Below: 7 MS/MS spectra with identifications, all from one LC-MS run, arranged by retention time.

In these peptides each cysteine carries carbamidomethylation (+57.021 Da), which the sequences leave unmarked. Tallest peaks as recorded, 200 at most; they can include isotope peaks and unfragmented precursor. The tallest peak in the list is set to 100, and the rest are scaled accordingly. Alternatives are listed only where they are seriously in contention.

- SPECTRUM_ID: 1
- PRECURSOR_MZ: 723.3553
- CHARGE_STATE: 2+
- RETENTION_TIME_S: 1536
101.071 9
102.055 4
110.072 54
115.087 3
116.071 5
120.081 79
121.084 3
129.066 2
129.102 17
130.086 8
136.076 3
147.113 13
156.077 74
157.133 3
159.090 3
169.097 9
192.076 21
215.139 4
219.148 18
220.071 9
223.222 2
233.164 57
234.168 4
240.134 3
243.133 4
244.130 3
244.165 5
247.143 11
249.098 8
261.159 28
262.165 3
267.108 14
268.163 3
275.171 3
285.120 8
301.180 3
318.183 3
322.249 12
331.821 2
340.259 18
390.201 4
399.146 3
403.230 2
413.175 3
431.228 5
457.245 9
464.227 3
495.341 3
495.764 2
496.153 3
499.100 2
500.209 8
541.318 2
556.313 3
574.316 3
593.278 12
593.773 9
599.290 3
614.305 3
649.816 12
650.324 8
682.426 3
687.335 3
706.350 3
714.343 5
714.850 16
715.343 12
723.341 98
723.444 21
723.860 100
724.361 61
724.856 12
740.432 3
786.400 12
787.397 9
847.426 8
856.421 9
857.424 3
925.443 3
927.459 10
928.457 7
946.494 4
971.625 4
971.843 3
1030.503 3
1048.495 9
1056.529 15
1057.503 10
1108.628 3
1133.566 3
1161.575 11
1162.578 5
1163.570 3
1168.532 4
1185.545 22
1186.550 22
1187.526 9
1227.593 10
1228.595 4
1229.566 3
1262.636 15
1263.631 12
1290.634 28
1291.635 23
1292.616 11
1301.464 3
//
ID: FLEEATRVSQEH [high]
Error: +1.0 ppm
Protein's organism: Homo sapiens
Measured neutral mass: 1444.696 Da
Fragment matches: 120.081 [imm(F)], 156.077 [y1], 233.164 [a2], 110.072 [imm(H)], 261.159 [b2], 1290.634 [b11], 1291.635 [b11 iso1], 1185.545 [y10], 1186.550 [y10 iso1], 714.850 [p-NH3^2], 1262.636 [a11], 267.108 [y2-H2O], 649.816 [y11^2], 593.278 [y10^2], 1263.631 [a11 iso1], 1161.575 [b10], 927.459 [y8], 856.421 [y7], 101.071 [imm(Q)], 847.426 [b7], 285.120 [y2], 500.209 [y4], 928.457 [y8 iso1], 1162.578 [b10 iso1], 714.343 [p-H2O^2], 102.055 [imm(E)], 215.139 [internal-LE-CO], 390.201 [b3], 243.133 [internal-LE], 234.168 [a2 iso1], 946.494 [b8], 1168.532 [y10-NH3], 857.424 [y7 iso1], 121.084 [imm(F) iso1], 413.175 [y3], 262.165 [b2 iso1], 464.227 [y8^2]

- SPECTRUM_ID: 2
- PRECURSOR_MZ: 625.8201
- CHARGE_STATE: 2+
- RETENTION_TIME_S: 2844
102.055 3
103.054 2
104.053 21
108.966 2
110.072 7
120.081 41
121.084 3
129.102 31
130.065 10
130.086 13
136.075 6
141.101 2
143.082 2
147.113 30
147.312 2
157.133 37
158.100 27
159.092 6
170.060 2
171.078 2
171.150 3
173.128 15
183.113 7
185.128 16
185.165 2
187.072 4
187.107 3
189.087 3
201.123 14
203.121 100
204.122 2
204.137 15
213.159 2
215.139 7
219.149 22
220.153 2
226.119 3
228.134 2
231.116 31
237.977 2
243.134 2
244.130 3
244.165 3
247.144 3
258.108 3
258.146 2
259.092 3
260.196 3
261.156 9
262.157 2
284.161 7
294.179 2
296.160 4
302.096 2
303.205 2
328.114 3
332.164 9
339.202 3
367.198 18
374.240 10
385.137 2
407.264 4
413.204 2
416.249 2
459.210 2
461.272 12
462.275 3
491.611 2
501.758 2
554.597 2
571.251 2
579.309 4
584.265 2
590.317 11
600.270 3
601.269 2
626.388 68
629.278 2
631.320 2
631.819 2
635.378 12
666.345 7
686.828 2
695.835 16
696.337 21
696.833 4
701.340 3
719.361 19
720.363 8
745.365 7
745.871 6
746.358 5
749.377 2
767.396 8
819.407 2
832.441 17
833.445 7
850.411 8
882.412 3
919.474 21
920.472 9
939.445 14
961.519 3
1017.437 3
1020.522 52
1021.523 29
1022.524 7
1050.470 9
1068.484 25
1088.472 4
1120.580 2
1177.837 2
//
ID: MVTSLEESLNK [high]
Error: +2.6 ppm
Protein's organism: Homo sapiens
Measured neutral mass: 1249.626 Da
Fragment matches: 203.121 [a2], 1020.522 [y9], 129.102 [y1-H2O], 231.116 [b2], 147.113 [y1], 1021.523 [y9 iso1], 104.053 [imm(M)], 919.474 [y8], 719.361 [y6], 832.441 [y7], 130.086 [y1-NH3], 461.272 [y4], 590.317 [y5], 374.240 [y3], 920.472 [y8 iso1], 332.164 [b3], 261.156 [y2], 720.363 [y6 iso1], 1022.524 [y9 iso2], 833.445 [y7 iso1], 462.275 [y4 iso1], 102.055 [imm(E)], 701.340 [y6-H2O], 244.130 [y2-NH3], 459.210 [internal-SLEE], 262.157 [y2 iso1], 501.758 [y9-H2O^2]

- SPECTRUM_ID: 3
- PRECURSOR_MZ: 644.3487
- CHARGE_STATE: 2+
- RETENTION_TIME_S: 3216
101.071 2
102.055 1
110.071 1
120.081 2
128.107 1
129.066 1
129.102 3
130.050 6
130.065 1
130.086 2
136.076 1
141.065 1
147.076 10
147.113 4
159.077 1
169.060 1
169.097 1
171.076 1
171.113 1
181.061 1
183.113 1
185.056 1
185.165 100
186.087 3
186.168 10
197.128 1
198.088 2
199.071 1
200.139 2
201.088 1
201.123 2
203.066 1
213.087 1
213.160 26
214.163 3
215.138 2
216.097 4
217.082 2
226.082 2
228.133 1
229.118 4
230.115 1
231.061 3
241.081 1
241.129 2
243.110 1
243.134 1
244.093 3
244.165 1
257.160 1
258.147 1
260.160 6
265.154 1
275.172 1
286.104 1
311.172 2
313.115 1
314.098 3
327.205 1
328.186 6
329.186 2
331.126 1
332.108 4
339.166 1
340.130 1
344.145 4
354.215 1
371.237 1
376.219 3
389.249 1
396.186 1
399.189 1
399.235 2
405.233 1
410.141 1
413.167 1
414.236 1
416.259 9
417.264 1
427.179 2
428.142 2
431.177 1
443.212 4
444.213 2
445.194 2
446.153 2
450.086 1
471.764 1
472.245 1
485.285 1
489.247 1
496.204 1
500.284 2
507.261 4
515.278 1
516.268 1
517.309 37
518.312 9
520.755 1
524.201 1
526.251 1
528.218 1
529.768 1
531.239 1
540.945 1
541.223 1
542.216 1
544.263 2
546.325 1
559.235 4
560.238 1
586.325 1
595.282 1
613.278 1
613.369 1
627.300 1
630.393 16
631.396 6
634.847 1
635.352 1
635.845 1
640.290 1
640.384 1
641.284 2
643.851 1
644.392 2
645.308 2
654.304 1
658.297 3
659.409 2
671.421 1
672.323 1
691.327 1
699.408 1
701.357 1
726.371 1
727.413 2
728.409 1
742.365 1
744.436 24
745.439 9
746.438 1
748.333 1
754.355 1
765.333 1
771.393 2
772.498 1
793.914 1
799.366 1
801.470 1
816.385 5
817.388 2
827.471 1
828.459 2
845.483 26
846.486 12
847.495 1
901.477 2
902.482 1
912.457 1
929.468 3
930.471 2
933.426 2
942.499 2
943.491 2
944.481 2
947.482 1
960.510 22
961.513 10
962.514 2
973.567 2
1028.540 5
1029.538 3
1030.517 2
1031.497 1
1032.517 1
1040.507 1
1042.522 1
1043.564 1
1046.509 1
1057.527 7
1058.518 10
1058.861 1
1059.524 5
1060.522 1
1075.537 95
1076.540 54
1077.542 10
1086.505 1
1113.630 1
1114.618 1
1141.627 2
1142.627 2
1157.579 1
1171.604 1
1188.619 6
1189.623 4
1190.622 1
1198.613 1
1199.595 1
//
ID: VIDDTNITRLQ [high]
Error: -0.1 ppm
Protein's organism: Homo sapiens
Measured neutral mass: 1286.683 Da
Fragment matches: 185.165 [a2], 1075.537 [y9], 1076.540 [y9 iso1], 517.309 [y4], 845.483 [y7], 213.160 [b2], 744.436 [y6], 960.510 [y8], 630.393 [y5], 846.486 [y7 iso1], 961.513 [y8 iso1], 1058.518 [y9-NH3], 147.076 [y1], 1077.542 [y9 iso2], 186.168 [a2 iso1], 416.259 [y3], 745.439 [y6 iso1], 518.312 [y4 iso1], 1057.527 [y9-H2O], 1188.619 [y10], 130.050 [y1-NH3], 260.160 [y2], 328.186 [b3], 631.396 [y5 iso1], 1059.524 [y9-NH3 iso1], 1028.540 [b9], 332.108 [internal-DDT], 1189.623 [y10 iso1], 229.118 [internal-ID], 216.097 [internal-TN], 344.145 [internal-IDD], 443.212 [b4], 314.098 [internal-DDT-H2O], 1029.538 [b9 iso1], 214.163 [b2 iso1], 231.061 [internal-DD], 727.413 [y6-NH3], 201.123 [internal-ID-CO], 943.491 [y8-NH3], 446.153 [internal-DDTN], 942.499 [y8-H2O], 828.459 [y7-NH3], 200.139 [internal-NI-CO], 444.213 [b4 iso1], 544.263 [b5], 500.284 [y4-NH3], 217.082 [internal-DT], 399.235 [y3-NH3], 1141.627 [b10], 771.393 [b7], 445.194 [internal-IDDT], 101.071 [imm(Q)], 962.514 [y8 iso2], 1142.627 [b10 iso1], 198.088 [internal-TN-H2O], 215.138 [internal-IT], 203.066 [internal-DD-CO], 847.495 [y7 iso2], 1113.630 [a10], 228.133 [internal-NI], 331.126 [internal-DTN], 129.066 [y1-H2O], 526.251 [b5-H2O], 417.264 [y3 iso1], 827.471 [y7-H2O], 199.071 [internal-DT-H2O], 613.369 [y5-NH3], 313.115 [internal-DTN-H2O], 640.290 [b6-H2O], 243.134 [y2-NH3], 1171.604 [y10-NH3], 1060.522 [y9-NH3 iso2], 746.438 [y6 iso2], 516.268 [a5], 754.355 [b7-NH3], 414.236 [y7-H2O^2], 1190.622 [y10 iso2], 472.245 [y8-NH3^2], 485.285 [internal-NITR], 197.128 [internal-IT-H2O]

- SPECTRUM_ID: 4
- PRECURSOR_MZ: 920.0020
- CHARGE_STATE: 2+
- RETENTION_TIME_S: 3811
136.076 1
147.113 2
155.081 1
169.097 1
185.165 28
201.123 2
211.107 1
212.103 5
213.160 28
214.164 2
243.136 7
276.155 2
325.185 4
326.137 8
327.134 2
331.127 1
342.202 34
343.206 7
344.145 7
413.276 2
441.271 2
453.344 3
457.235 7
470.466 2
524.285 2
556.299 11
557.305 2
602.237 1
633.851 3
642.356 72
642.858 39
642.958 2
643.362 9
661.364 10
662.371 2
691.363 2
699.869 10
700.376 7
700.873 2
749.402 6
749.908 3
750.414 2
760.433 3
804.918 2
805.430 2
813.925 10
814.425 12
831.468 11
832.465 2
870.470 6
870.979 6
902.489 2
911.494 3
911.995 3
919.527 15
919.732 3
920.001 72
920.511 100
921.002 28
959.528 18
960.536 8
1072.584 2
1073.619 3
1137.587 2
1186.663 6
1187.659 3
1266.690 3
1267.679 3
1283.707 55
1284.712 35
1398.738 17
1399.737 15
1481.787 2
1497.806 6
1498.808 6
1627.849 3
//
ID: VLEVDPNIQAVRTQEK [high]
Error: -0.2 ppm
Protein's organism: Homo sapiens
Measured neutral mass: 1837.989 Da
Fragment matches: 642.356 [y11^2], 920.001 [p^2], 1283.707 [y11], 642.858 [y11^2 iso1], 1284.712 [y11 iso1], 342.202 [b3], 185.165 [a2], 213.160 [b2], 959.528 [y8], 1398.738 [y12], 1399.737 [y12 iso1], 814.425 [y14^2 iso1], 556.299 [b5], 831.468 [y7], 813.925 [y14^2], 661.364 [y5], 699.869 [y12^2], 643.362 [y11^2 iso2], 326.137 [internal-EVD-H2O], 960.536 [y8 iso1], 243.136 [internal-LE], 700.376 [y12^2 iso1], 343.206 [b3 iso1], 344.145 [internal-EVD], 1186.663 [y10], 870.470 [y15^2], 1497.806 [y13], 749.402 [y13^2], 870.979 [y15^2 iso1], 1498.808 [y13 iso1], 212.103 [internal-PN], 325.185 [internal-PNI], 760.433 [y6], 1266.690 [y11-NH3], 911.494 [p-NH3^2], 749.908 [y13^2 iso1], 1187.659 [y10 iso1], 911.995 [p-NH3^2 iso1], 662.371 [y5 iso1], 413.276 [a4], 276.155 [y2], 832.465 [y7 iso1], 691.363 [y12-NH3^2], 557.305 [b5 iso1], 441.271 [b4], 804.918 [y14-H2O^2], 524.285 [internal-PNIQA], 147.113 [y1], 700.873 [y12^2 iso2], 214.164 [b2 iso1], 750.414 [y13^2 iso2]

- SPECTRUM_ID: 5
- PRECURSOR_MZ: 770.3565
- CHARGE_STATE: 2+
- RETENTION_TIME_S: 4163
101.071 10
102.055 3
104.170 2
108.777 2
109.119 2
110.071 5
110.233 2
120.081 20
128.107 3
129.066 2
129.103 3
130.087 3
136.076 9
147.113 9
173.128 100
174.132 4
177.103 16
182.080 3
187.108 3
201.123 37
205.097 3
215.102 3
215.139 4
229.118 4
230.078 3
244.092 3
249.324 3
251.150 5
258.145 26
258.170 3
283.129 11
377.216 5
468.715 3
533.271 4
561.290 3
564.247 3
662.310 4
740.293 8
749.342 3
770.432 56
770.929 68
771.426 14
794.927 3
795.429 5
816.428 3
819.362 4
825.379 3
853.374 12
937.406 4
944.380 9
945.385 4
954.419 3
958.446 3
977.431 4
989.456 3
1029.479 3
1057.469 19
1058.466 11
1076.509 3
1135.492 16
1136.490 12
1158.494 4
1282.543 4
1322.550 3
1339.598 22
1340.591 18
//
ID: TVGFGTNNSEHITY [high]
Error: -1.1 ppm
Protein's organism: Homo sapiens
Measured neutral mass: 1538.698 Da
Fragment matches: 173.128 [a2], 201.123 [b2], 258.145 [b3], 1339.598 [y12], 120.081 [imm(F)], 1340.591 [y12 iso1], 1135.492 [y10], 177.103 [internal-GF-CO], 1136.490 [y10 iso1], 283.129 [y2], 136.076 [imm(Y)], 251.150 [internal-HI], 110.071 [imm(H)], 174.132 [a2 iso1], 662.310 [y5], 1282.543 [y11], 533.271 [y4], 215.139 [internal-IT], 977.431 [y8], 749.342 [y6], 205.097 [internal-GF], 182.080 [y1], 102.055 [imm(E)], 564.247 [b11-NH3^2], 1322.550 [y12-NH3]

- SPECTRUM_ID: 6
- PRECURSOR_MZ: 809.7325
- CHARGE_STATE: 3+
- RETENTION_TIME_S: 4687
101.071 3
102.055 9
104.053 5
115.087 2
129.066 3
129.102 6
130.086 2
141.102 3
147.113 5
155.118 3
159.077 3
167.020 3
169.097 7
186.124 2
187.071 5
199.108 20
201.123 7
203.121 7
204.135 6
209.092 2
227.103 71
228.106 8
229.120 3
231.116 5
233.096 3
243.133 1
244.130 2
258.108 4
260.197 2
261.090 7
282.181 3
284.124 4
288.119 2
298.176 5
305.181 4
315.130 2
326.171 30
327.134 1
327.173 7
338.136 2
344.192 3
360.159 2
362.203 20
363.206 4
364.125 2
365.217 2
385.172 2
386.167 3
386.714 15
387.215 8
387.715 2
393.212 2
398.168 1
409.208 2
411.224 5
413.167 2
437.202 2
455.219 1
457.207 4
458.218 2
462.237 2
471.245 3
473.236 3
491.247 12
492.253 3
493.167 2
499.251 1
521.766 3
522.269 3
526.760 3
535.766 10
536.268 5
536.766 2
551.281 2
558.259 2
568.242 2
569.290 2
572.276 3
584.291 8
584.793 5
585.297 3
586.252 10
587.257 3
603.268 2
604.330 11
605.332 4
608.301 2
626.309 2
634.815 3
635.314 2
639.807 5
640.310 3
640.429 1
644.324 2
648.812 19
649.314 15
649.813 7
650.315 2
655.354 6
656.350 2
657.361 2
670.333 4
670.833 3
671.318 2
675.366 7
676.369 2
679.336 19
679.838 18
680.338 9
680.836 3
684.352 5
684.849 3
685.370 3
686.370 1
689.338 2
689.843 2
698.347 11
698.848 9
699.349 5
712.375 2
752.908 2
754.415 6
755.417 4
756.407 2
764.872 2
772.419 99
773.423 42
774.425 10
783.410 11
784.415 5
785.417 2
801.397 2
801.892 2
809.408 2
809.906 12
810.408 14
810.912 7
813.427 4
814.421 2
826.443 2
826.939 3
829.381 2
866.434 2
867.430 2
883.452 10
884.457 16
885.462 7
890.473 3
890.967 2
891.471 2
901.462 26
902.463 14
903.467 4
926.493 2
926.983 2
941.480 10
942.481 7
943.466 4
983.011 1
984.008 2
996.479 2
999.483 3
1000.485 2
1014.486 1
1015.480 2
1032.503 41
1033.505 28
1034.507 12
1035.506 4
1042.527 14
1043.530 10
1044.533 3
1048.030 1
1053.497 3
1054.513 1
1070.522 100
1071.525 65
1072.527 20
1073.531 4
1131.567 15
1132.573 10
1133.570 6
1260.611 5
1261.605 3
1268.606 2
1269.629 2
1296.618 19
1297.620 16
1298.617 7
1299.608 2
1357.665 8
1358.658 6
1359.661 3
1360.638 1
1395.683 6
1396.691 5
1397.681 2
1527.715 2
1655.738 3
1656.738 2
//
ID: AGEQLRGATGEPEVMEPALEGTGK [high]
Error: +0.4 ppm
Protein's organism: Homo sapiens
Measured neutral mass: 2426.176 Da
Fragment matches: 1070.522 [b11], 772.419 [y8], 227.103 [internal-EP], 1071.525 [b11 iso1], 773.423 [y8 iso1], 1032.503 [y10], 326.171 [internal-PEV], 1033.505 [y10 iso1], 901.462 [y9], 199.108 [internal-EP-CO], 1072.527 [b11 iso2], 362.203 [y4], 648.812 [b13^2], 1296.618 [b13], 679.336 [y13^2], 679.838 [y13^2 iso1], 884.457 [b9], 1297.620 [b13 iso1], 386.714 [y8^2], 649.314 [b13^2 iso1], 1131.567 [y11], 1042.527 [a11], 902.463 [y9 iso1], 491.247 [y5], 1034.507 [y10 iso2], 698.347 [b14^2], 604.330 [y6], 783.410 [b8], 1132.573 [y11 iso1], 535.766 [b11^2], 586.252 [internal-PEVME], 1043.530 [a11 iso1], 774.425 [y8 iso2], 883.452 [y9-H2O], 941.480 [b10], 680.338 [y13^2 iso2], 698.848 [b14^2 iso1], 102.055 [imm(E)], 584.291 [b12^2], 387.215 [y8^2 iso1], 1357.665 [y13], 228.106 [internal-EP iso1], 201.123 [internal-EV-CO], 885.462 [b9 iso1], 261.090 [internal-ME], 327.173 [internal-PEV iso1], 1298.617 [b13 iso2], 675.366 [y7], 649.813 [b13^2 iso2], 942.481 [b10 iso1], 169.097 [internal-PA], 203.121 [internal-VM-CO], 1358.658 [y13 iso1], 1133.570 [y11 iso2], 1395.683 [b14], 655.354 [b6], 754.415 [y8-H2O], 129.102 [y1-H2O], 204.135 [y2], 536.268 [b11^2 iso1], 231.116 [internal-VM], 784.415 [b8 iso1], 639.807 [b13-H2O^2], 584.793 [b12^2 iso1], 1396.691 [b14 iso1], 187.071 [internal-GE], 104.053 [imm(M)], 147.113 [y1], 1260.611 [y12], 411.224 [internal-EPAL], 699.349 [b14^2 iso2], 1073.531 [b11 iso3], 755.417 [a8], 670.333 [y13-H2O^2], 258.108 [b3], 363.206 [y4 iso1], 284.124 [internal-GEP], 605.332 [y6 iso1], 903.467 [y9 iso2], 1035.506 [y10 iso3], 305.181 [y3], 473.236 [y5-H2O], 233.096 [internal-ME-CO], 1359.661 [y13 iso2], 640.310 [b13-H2O^2 iso1], 471.245 [b10^2], 587.257 [internal-PEVME iso1], 1044.533 [a11 iso2], 129.066 [b2], 1053.497 [b11-NH3], 585.297 [b12^2 iso2], 492.253 [y5 iso1], 159.077 [internal-TG], 101.071 [a2], 386.167 [b4], 229.120 [internal-EV], 670.833 [y13-H2O^2 iso1], 526.760 [b11-H2O^2], 141.102 [internal-PA-CO], 282.181 [internal-PAL], 344.192 [y4-H2O], 1261.605 [y12 iso1], 680.836 [y13^2 iso3], 676.369 [y7 iso1], 186.124 [y2-H2O], 462.237 [b10-H2O^2], 689.338 [b14-H2O^2], 689.843 [b14-H2O^2 iso1], 650.315 [b13^2 iso3], 360.159 [internal-EVM], 712.375 [b7], 288.119 [internal-TGE], 385.172 [internal-TGEP], 867.430 [b9-NH3], 569.290 [internal-PALEGT], 130.086 [y1-NH3], 536.766 [b11^2 iso2], 785.417 [b8 iso2], 413.167 [internal-GEPE], 387.715 [y8^2 iso2], 209.092 [internal-EP-H2O], 657.361 [y7-H2O], 315.130 [internal-GEQ], 1015.480 [y10-NH3], 243.133 [internal-LE], 1014.486 [y10-H2O], 499.251 [b5]

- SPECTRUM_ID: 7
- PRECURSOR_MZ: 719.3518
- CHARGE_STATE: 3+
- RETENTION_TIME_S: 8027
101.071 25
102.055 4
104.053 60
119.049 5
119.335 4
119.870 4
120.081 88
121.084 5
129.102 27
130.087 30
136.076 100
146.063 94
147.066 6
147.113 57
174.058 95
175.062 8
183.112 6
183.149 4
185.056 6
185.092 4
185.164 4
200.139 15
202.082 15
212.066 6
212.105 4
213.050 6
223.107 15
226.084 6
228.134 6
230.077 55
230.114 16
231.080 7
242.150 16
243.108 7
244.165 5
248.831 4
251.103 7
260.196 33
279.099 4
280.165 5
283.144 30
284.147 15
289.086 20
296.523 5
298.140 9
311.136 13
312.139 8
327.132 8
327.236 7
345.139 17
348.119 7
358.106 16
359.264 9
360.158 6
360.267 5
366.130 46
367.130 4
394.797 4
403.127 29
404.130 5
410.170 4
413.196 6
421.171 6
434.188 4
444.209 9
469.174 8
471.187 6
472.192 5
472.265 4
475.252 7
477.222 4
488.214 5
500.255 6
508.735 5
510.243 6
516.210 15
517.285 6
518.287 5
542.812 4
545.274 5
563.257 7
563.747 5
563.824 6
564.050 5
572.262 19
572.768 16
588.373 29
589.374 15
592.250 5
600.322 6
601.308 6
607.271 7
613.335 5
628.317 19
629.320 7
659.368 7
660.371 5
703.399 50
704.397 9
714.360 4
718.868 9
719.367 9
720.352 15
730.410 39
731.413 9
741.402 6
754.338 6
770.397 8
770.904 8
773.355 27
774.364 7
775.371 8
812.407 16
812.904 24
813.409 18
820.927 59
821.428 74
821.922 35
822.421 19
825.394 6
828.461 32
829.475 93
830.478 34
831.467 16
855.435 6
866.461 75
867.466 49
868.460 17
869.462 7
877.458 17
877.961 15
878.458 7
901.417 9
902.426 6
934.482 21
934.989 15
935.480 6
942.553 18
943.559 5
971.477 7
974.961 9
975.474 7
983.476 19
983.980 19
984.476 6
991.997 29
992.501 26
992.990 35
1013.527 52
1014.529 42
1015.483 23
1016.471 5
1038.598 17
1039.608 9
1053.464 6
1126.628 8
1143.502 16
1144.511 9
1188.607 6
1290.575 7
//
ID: [+42.0106]-MDNITRQNQFYDTQVIK [high]
Error: -1.5 ppm
Protein's organism: Homo sapiens
Measured neutral mass: 2155.034 Da
Fragment matches: 136.076 [imm(Y)], 174.058 [b1], 146.063 [a1], 120.081 [imm(F)], 866.461 [y7], 821.428 [y13^2 iso1], 104.053 [imm(M)], 820.927 [y13^2], 147.113 [y1], 230.077 [internal-DN], 1013.527 [y8], 703.399 [y6], 867.466 [y7 iso1], 1014.529 [y8 iso1], 821.922 [y13^2 iso2], 260.196 [y2], 283.144 [internal-FY-CO], 130.087 [y1-NH3], 403.127 [b3], 588.373 [y5], 991.997 [y16^2], 773.355 [b6], 129.102 [y1-H2O], 992.501 [y16^2 iso1], 101.071 [imm(Q)], 812.904 [y13-NH3^2 iso1], 934.482 [y15^2], 289.086 [b2], 572.262 [b9^2], 628.317 [y10^2], 822.421 [y13^2 iso3], 983.476 [y16-NH3^2], 983.980 [y16-NH3^2 iso1], 813.409 [y13-NH3^2 iso2], 345.139 [internal-DTQ], 877.458 [y14^2], 812.407 [y13-NH3^2], 572.768 [b9^2 iso1], 230.114 [internal-TQ], 516.210 [b4], 877.961 [y14^2 iso1], 934.989 [y15^2 iso1], 200.139 [internal-NI-CO], 589.374 [y5 iso1], 202.082 [internal-DN-CO], 311.136 [internal-FY], 444.209 [internal-DNIT], 704.397 [y6 iso1], 359.264 [y3], 901.417 [b7], 770.904 [y12^2 iso1], 327.132 [internal-DTQ-H2O], 770.397 [y12^2], 175.062 [b1 iso1], 243.108 [internal-QN], 251.103 [internal-YD-CO], 878.458 [y14^2 iso2], 563.257 [b9-H2O^2], 1290.575 [b10], 774.364 [b6 iso1], 231.080 [internal-DN iso1], 984.476 [y16-NH3^2 iso2], 228.134 [internal-NI], 147.066 [a1 iso1], 902.426 [b7 iso1], 500.255 [internal-TRQN], 244.165 [y4^2], 563.747 [b9-NH3^2], 488.214 [a4], 404.130 [b3 iso1], 121.084 [imm(F) iso1], 279.099 [internal-YD]

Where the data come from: Sample organism: Homo sapiens. Sample details: method: Q Exactive, LC-MS/MS. Which fragmentation method? HCD.